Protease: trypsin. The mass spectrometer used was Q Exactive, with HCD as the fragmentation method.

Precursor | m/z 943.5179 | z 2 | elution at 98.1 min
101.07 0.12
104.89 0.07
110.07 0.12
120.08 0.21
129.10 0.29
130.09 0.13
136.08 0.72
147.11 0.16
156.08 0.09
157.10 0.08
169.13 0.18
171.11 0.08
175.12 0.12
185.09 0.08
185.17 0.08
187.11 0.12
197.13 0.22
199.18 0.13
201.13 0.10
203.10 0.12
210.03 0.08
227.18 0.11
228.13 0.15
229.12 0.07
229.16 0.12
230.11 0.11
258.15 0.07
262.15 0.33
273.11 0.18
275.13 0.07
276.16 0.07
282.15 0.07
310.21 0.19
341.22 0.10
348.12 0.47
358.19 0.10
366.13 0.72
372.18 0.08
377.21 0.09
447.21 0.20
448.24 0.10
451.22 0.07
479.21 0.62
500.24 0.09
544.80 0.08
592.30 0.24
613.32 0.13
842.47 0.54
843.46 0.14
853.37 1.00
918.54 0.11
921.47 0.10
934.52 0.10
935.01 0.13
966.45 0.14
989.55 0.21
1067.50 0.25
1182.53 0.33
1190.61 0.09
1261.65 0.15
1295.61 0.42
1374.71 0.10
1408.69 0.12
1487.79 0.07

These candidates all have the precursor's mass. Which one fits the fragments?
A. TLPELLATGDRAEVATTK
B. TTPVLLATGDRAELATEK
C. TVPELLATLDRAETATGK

Choose B, TTPVLLATGDRAELATEK. Per candidate, the matched b and y ions number 1 for A, 10 for B and 3 for C.

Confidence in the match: near certain
Ions assigned: y1-18 = 129.10, y1-17 = 130.09, y1 = 147.11, b2-18 = 185.09, b2 = 203.10, y2-18 = 258.15, y2 = 276.16, b3-18 = 282.15, y3 = 377.21, y4 = 448.24, y16(2+) = 842.47, parent-18(2+) = 934.52, parent-17(2+) = 935.01, y11 = 1190.61, y12 = 1261.65, y13 = 1374.71, y14 = 1487.79